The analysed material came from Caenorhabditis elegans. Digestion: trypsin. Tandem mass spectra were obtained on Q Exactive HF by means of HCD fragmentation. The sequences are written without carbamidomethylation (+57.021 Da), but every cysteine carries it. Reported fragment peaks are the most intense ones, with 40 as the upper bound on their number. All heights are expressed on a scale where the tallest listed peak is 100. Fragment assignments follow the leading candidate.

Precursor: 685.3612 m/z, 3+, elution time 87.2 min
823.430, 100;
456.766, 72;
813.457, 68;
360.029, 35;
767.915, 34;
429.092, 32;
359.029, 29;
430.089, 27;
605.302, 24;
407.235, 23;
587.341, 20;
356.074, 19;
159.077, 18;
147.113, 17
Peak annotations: 147.113 y1+ +K, 813.457 y7+, 407.235 y7++, 456.766 y8++ +V, 767.915 y14++
Assignment: KLPT(ph)PAPELDVPARDQVK (weak, 60%); none of these (weak, 40%)